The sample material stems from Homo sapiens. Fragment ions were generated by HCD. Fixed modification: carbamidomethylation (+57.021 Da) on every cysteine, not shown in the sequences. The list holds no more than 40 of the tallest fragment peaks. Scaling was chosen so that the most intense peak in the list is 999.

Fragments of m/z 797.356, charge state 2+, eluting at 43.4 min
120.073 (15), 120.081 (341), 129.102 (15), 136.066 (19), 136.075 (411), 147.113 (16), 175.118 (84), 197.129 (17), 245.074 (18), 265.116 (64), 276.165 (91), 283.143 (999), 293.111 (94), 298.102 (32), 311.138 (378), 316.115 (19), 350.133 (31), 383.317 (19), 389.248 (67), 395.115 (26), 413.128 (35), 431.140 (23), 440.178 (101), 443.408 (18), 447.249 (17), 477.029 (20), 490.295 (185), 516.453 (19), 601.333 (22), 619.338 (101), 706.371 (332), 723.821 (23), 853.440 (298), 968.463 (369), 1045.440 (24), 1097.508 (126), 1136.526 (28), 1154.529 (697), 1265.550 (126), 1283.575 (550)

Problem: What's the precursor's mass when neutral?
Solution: 1592.697 Da, obtained as 2 × (m/z − 1.00728).

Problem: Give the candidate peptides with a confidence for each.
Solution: FYEGEDFSETLTR (99%)

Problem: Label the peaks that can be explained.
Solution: 175.118 [y1] | 276.165 [y2] | 389.248 [y3] | 490.295 [y4] | 619.338 [y5] | 706.371 [y6] | 853.440 [y7] | 968.463 [y8] | 1097.508 [y9] | 1154.529 [y10] | 1283.575 [y11] | 723.821 [y12^2] | 311.138 [b2] | 440.178 [b3] | 601.333 [y5-H2O] | 1136.526 [y10-H2O] | 1265.550 [y11-H2O] | 283.143 [a2] | 245.074 [int. ED] | 265.116 [int. YE-CO] | 293.111 [int. YE] | 298.102 [int. EGE-H2O] | 316.115 [int. EGE] | 350.133 [int. YEG] | 431.140 [int. EGED] | 120.081 [imm. F] | 136.075 [imm. Y]

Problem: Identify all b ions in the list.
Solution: b2 and b3.

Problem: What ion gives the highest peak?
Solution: The signal at m/z 283.143 is annotated a2: the first 2 residues (FY), charge 1+, minus CO.

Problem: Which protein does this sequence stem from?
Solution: Endoplasmic reticulum chaperone BiP (HSPA5, P11021), residues 312 to 324.

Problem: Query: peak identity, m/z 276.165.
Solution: m/z: 276.165 | Ion: y2 | Description: the last 2 residues (TR), charge 1+